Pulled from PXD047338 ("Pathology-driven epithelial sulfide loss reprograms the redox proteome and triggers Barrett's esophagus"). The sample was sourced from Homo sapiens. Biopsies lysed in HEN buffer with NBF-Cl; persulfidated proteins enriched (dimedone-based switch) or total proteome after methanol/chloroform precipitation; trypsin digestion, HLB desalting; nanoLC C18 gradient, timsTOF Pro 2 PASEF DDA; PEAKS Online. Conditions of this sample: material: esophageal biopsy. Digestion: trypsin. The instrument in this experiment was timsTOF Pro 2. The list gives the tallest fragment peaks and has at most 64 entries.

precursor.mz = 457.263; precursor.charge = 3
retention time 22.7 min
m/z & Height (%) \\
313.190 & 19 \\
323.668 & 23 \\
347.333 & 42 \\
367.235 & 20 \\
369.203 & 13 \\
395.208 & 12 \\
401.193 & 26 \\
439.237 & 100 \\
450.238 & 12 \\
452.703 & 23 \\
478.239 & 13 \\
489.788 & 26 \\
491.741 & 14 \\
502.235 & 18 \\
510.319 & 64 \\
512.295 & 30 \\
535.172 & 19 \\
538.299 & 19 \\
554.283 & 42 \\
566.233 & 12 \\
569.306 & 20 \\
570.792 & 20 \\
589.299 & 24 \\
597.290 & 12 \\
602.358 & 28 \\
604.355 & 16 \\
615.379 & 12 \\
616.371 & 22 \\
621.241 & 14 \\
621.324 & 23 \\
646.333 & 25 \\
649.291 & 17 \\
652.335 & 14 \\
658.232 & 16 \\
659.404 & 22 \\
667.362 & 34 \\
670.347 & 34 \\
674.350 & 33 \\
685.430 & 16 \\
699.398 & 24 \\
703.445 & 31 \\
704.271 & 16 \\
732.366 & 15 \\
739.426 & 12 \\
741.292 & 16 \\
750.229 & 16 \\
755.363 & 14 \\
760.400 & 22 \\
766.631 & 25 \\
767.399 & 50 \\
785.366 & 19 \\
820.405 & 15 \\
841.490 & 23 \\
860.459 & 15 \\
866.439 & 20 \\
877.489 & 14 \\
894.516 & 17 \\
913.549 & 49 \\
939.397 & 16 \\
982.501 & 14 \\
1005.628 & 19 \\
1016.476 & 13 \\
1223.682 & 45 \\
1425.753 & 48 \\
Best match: RGPQVEVKEVTK
Match confidence: 0.95
PTMs: none | Theoretical neutral mass: 1368.7725 Da | Matched intensity: 23% | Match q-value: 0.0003 | Source protein: Periplakin (PPL, O60437) | Stretches of unproven order: R1-Q4, E9-T11
Fragment annotation: 439.237 (b4), 538.299 (b5), 604.355 (y5), 667.362 (b6), 685.430 (y6-H2O), 703.445 (y6), 877.489 (b8-NH3), 894.516 (b8), 913.549 (y8-H2O), 1223.682 (b11)